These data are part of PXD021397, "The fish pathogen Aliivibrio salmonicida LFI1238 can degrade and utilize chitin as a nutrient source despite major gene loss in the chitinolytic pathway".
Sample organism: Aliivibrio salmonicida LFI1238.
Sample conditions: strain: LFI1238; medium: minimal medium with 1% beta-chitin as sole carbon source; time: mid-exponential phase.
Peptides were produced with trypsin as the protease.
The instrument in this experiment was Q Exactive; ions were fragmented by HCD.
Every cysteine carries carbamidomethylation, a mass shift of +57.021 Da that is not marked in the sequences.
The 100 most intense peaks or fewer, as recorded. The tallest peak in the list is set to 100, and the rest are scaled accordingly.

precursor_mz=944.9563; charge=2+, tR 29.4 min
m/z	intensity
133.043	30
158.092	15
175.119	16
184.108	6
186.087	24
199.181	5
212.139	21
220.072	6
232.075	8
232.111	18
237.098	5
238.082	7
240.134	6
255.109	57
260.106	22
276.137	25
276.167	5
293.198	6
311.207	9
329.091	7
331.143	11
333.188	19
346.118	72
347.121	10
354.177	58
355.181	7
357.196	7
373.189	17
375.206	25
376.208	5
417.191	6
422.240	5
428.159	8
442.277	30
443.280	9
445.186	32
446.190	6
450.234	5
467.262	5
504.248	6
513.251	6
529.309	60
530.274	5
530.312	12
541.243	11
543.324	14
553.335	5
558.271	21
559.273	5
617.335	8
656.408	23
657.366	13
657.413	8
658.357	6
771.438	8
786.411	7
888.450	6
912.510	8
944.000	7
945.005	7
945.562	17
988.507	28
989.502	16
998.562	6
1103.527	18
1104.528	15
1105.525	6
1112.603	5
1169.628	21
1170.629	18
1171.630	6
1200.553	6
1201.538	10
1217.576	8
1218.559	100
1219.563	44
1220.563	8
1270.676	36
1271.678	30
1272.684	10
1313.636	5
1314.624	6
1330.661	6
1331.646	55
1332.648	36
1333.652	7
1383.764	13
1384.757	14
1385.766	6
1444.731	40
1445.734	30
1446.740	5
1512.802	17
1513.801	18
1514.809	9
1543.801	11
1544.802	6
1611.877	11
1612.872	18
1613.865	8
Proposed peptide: NACVLLN[Deamidated]DTTEQPVGTR, 0.99
Modified residues: deamidation on N7
Theoretical neutral mass: 1887.8996 Da
Precursor mass error: -0.8 ppm
Intensity explained: 57%
Neutral mass: 1887.898 Da
Stretches of unproven order: N1-A2, P13-V14
Peak assignments: 133.043: C(cam) immonium, 158.092: a2, 175.119: y1, 186.087: b2, 232.075: int AC, 232.111: int CV-CO, 260.106: int CV, 276.167: y2, 329.091: b3-NH3, 331.143: int ACV, 333.188: y3, 346.118: b3, 347.121: b3 13C, 373.189: int CVL, 417.191: a4, 428.159: b4-NH3, 445.186: b4, 446.190: b4 13C, 529.309: y5, 530.274: a5, 530.312: y5 13C, 541.243: b5-NH3, 558.271: b5, 559.273: b5 13C, 657.366: y6, 786.411: y7, 988.507: y9, 989.502: y9 13C, 1103.527: y10, 1104.528: y10 13C, 1105.525: y10 13C2, 1200.553: y11-H2O, 1201.538: y11-NH3, 1218.559: y11, 1219.563: y11 13C, 1220.563: y11 13C2, 1313.636: y12-H2O, 1314.624: y12-NH3, 1331.646: y12, 1332.648: y12 13C, 1333.652: y12 13C2, 1444.731: y13, 1445.734: y13 13C, 1446.740: y13 13C2, 1543.801: y14, 1544.802: y14 13C